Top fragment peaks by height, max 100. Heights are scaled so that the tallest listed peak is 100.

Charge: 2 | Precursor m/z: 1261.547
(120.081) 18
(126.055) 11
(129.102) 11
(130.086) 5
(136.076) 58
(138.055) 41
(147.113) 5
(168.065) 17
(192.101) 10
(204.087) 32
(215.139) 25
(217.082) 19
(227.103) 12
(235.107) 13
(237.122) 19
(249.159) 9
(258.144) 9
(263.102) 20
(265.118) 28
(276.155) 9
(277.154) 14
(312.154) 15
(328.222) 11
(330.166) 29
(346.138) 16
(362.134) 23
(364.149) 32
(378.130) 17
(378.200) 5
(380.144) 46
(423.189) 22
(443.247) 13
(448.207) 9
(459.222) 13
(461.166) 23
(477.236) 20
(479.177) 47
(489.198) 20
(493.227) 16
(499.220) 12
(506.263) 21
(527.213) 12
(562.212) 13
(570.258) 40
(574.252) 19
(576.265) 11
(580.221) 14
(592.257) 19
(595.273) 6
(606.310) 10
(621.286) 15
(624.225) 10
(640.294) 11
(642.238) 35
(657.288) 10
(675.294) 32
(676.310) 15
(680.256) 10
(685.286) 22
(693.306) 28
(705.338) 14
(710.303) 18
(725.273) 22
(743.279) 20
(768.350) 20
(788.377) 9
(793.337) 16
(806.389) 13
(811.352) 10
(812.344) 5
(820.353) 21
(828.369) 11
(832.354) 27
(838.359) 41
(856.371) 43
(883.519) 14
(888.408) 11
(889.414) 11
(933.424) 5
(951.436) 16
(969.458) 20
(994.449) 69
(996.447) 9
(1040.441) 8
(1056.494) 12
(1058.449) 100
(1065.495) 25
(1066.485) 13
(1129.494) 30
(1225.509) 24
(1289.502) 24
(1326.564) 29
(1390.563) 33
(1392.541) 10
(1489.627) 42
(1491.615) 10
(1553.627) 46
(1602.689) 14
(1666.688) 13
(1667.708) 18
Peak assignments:
- 120.081: imm F
- 129.102: y1-H2O
- 130.086: y1-NH3
- 136.076: imm Y
- 147.113: y1
- 237.122: a2
- 258.144: y2-H2O
- 265.118: b2
- 276.155: y2
- 312.154: int(DTL-H2O)
- 328.222: int(TLI)
- 330.166: int(DTL)
- 346.138: int(TDF-H2O)
- 362.134: b3-H2O
- 364.149: int(TDF)
- 378.130: int(DFD)
- 378.200: int(IYT)
- 380.144: b3
- 423.189: y3
- 443.247: int(DTLI)
- 477.236: int(FDTL)
- 479.177: int(TDFD)
- 489.198: int(PEFD)
- 499.220: a4
- 506.263: y4-CH4SO
- 527.213: b4
- 570.258: y4
- 621.286: y5-CH4SO
- 624.225: b5-H2O
- 642.238: b5
- 685.286: y5
- 725.273: b6-H2O
- 768.350: y6-CH4SO
- 832.354: y6
- 838.359: b7-H2O
- 856.371: b7
- 951.436: b8-H2O
- 969.458: b8
- 994.449: y8-CH4SO
- 1040.441: y8-H2O
- 1058.449: y8
- 1065.495: y9-CH4SO
- 1129.494: y9
- 1225.509: y10-CH4SO
- 1326.564: y11-CH4SO
- 1390.563: y11
- 1489.627: y12-CH4SO
- 1553.627: y12
Candidate: YTDFDTLIYTC(+57.02)APEFDFM(+15.99)EK, 99%
Formula: C115H160N22O38S2 | Calculated mass: 2521.0705 Da | Protein: Probable C-mannosyltransferase DPY19L2 (DPY19L2, Q6NUT2) | Protein positions: 467-486 | Organism: Homo sapiens | Neutral mass: 2521.079 Da

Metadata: Sample species: Homo sapiens. Conditions of this sample: material: ejaculated spermatozoa. Proteolysis: trypsin. Fragmentation type: HCD.